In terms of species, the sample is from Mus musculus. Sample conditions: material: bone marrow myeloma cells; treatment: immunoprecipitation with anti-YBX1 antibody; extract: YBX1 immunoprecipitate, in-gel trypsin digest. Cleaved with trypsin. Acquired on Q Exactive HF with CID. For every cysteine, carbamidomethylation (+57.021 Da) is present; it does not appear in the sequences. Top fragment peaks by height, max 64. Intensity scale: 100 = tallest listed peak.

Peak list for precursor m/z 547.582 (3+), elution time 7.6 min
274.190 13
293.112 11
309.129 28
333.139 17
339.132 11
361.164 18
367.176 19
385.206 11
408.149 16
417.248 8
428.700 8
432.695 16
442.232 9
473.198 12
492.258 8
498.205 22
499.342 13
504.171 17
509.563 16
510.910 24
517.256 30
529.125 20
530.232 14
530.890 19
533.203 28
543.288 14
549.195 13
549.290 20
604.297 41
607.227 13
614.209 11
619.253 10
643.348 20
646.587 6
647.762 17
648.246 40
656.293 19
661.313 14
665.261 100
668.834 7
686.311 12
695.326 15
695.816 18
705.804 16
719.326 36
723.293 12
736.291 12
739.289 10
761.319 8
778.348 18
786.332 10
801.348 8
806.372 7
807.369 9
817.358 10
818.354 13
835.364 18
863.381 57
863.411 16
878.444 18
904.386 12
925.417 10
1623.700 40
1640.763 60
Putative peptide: unidentified
Precursor neutral mass: 1639.724 Da